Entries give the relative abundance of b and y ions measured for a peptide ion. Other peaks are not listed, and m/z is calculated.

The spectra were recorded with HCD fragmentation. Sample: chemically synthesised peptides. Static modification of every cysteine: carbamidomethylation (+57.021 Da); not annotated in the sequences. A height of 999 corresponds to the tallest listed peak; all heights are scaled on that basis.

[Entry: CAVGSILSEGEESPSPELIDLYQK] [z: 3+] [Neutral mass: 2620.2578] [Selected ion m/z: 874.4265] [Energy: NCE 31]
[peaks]
147.113 [482][y1]  232.075 [902][b2]  275.171 [324][y2]  331.143 [717][b3]  388.165 [200][b4]  438.235 [500][y3]  475.197 [110][b5]  511.282 [8][y8++]
551.319 [464][y4]  559.808 [519][y9++]  588.281 [211][b6]  603.324 [170][y10++]  651.851 [198][y11++]  666.346 [994][y5]  695.367 [90][y12++]  701.365 [469][b7]
779.430 [780][y6]  788.397 [143][b8]  824.409 [16][y14++]  852.920 [49][y15++]  892.514 [288][y7]  917.440 [83][b9]  917.441 [83][y16++]  974.461 [122][b10]
1021.556 [95][y8]  1103.504 [191][b11]  1117.557 [37][y20++]  1118.609 [999][y9]  1205.641 [344][y10]  1232.546 [121][b12]  1302.694 [791][y11]  1319.578 [98][b13]
1518.769 [14][y13]  1833.875 [32][y16]

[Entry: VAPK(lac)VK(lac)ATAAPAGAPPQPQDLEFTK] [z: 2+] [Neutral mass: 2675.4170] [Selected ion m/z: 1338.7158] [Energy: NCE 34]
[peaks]
147.113 [25][y1]  248.160 [44][y2]  395.229 [102][y3]  468.282 [267][b4]  524.271 [85][y4]  567.350 [48][b5]  637.356 [102][y5]  767.466 [94][b6]
977.494 [706][y8]  1202.605 [145][y10]  1299.658 [999][y11]  1427.717 [96][y13]  1595.806 [253][y15]

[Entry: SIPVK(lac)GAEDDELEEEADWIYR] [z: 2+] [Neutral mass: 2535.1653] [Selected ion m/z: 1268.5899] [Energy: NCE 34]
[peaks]
175.119 [412][y1]  201.123 [155][b2]  298.176 [150][b3]  338.182 [322][y2]  397.245 [974][b4]  451.266 [175][y3]  637.346 [999][y4]  752.373 [279][y5]
823.410 [327][y6]  952.452 [368][y7]  1070.471 [69][y17++]  1081.495 [437][y8]  1168.532 [242][y19++]  1210.537 [400][y9]  1323.622 [489][y10]  1452.664 [279][y11]
1567.691 [271][y12]  1682.718 [259][y13]  1811.761 [245][y14]  1882.798 [81][y15]  1939.819 [556][y16]

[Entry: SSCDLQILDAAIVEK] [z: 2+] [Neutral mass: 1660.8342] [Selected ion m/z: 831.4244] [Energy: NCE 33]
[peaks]
147.113 [245][y1]  175.071 [216][b2]  276.155 [332][y2]  335.102 [116][b3]  375.224 [734][y3]  450.129 [862][b4]  488.308 [394][y4]  559.345 [232][y5]
563.213 [333][b5]  630.382 [428][y6]  691.272 [199][b6]  745.409 [589][y7]  804.356 [86][b7]  858.493 [999][y8]  971.577 [937][y9]  1099.636 [629][y10]
1212.720 [208][y11]  1327.747 [138][y12]

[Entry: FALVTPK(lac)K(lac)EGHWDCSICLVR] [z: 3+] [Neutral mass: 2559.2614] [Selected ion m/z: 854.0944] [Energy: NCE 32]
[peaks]
175.119 [317][y1]  219.113 [999][b2]  274.187 [70][y2]  332.197 [613][b3]  387.271 [5][y3]  431.265 [30][b4]  454.228 [34][y7++]  532.313 [33][b5]
673.311 [4][y10++]  827.417 [64][b13++]  907.449 [24][y7]  966.459 [24][y14++]  1022.476 [106][y8]  1065.509 [11][y16++]  1193.582 [23][b19++]  1731.794 [34][y13]

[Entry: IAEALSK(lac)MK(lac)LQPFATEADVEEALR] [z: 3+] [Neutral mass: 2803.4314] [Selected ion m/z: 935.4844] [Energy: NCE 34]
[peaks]
175.119 [705][y1]  185.128 [332][b2]  288.203 [180][y2]  314.171 [140][b3]  359.240 [253][y3]  385.208 [228][b4]  488.283 [268][y4]  498.292 [125][b5]
617.325 [169][y5]  716.394 [454][y6]  785.440 [173][b7]  831.421 [415][y7]  902.458 [649][y8]  916.481 [137][b8]  1031.500 [320][y9]  1116.597 [158][b9]
1132.548 [698][y10]  1203.585 [595][y11]  1350.654 [187][y12]  1447.706 [999][y13]

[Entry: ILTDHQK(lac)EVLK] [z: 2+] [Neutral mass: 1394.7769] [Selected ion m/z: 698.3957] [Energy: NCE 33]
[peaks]
147.113 [999][y1]  227.175 [954][b2]  260.197 [519][y2]  359.265 [133][y3]  477.274 [164][y7++]  519.267 [158][b8++]  534.788 [183][y8++]  568.801 [99][b9++]
585.312 [471][y9++]  641.854 [487][y10++]  688.424 [202][y5]  708.367 [200][b6]  816.483 [326][y6]  908.484 [177][b7]  953.541 [377][y7]  1037.526 [586][b8]
1068.568 [169][y8]  1136.595 [540][b9]  1169.616 [766][y9]  1249.679 [122][b10]

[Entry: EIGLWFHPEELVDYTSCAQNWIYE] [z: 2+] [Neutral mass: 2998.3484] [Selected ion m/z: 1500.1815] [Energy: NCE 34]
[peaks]
300.155 [360][b3]  311.124 [504][y2]  746.387 [333][b6]  883.446 [999][b7]  1351.668 [412][b11]  1450.737 [413][b12]

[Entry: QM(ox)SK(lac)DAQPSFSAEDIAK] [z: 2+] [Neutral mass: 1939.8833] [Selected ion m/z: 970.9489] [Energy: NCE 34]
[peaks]
147.113 [116][y1]  218.150 [169][y2]  276.101 [94][b2]  331.234 [85][y3]  363.133 [94][b3]  446.261 [127][y4]  532.767 [33][y10++]  563.249 [63][b4]
575.304 [135][y5]  646.341 [117][y6]  733.373 [124][y7]  877.372 [44][b7]  880.441 [99][y8]  967.473 [96][y9]  1064.526 [999][y10]  1192.584 [57][y11]
1263.622 [105][y12]  1378.649 [151][y13]  1578.765 [57][y14]  1665.797 [67][y15]

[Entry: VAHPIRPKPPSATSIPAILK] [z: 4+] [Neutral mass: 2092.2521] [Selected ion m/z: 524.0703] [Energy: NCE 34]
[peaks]
147.113 [173][y1]  171.113 [63][b2]  187.144 [22][y3++]  260.197 [208][y2]  271.189 [238][y5++]  308.172 [535][b3]  373.281 [97][y3]  444.318 [103][y4]
518.303 [19][b15+++]  518.309 [19][b5]  541.371 [999][y5]  626.370 [94][b12++]  641.723 [31][y18+++]  654.455 [79][y6]  676.893 [40][b13++]  720.410 [156][b14++]
741.487 [171][y7]  776.952 [45][b15++]  842.535 [67][y8]  860.996 [24][b17++]  893.551 [102][y17++]  899.557 [23][b8]

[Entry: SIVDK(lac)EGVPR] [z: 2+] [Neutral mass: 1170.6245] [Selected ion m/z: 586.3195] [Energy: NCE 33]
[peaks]
175.119 [401][y1]  201.123 [495][b2]  272.172 [443][y2]  300.192 [37][b3]  371.240 [59][y3]  379.214 [60][y6++]  415.219 [106][b4]  428.262 [368][y4]
436.727 [23][y7++]  486.261 [45][y8++]  542.803 [8][y9++]  557.304 [360][y5]  757.420 [397][y6]  801.399 [12][b7]  872.447 [884][y7]  971.516 [999][y8]
997.520 [83][b9]